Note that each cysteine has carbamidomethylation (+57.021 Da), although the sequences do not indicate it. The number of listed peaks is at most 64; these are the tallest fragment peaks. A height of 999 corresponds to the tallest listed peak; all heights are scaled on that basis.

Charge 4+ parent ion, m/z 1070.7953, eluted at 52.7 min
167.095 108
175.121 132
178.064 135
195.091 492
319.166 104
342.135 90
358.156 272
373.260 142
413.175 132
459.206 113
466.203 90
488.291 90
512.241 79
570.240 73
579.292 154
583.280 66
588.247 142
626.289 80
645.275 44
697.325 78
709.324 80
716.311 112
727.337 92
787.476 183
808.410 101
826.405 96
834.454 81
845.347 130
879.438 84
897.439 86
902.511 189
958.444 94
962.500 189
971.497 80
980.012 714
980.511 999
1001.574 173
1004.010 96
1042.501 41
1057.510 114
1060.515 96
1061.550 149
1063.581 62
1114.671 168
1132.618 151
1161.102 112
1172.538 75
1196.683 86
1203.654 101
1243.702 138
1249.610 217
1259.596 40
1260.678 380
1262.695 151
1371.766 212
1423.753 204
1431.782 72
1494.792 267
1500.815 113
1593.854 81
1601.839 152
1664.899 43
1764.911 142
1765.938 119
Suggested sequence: VQRLLQDYFNGRDLNKSINPDEAVAYGAAVQAAILM[+15.9949]GDK, probability 90%
Mods: oxidation on M36; Elemental formula: C187H299N53O60S; Calculated mass: 4279.1696 Da; Explained intensity: 24%; Protein match: Heat shock 70 kDa protein 1-like (HSPA1L, P34931); Location: 348-386; Protein's organism: Homo sapiens; Stretches of unproven order: V1-I18, N19-E22, A32-I34, G37-K39
Peak labels:
319.166 → y3
466.203 → y4
579.292 → y5
834.454 → y8
962.500 → y9
1061.550 → y10
1132.618 → y11
1203.654 → y12
1260.678 → y13
1423.753 → y14
1494.792 → y15
1593.854 → y16
1664.899 → y17
1060.515 → y21²⁺
1196.683 → y13-CH4SO
1601.839 → b29-NH3²⁺

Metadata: Source species: Homo sapiens. For digestion, trypsin was used. How were the ions fragmented? By HCD.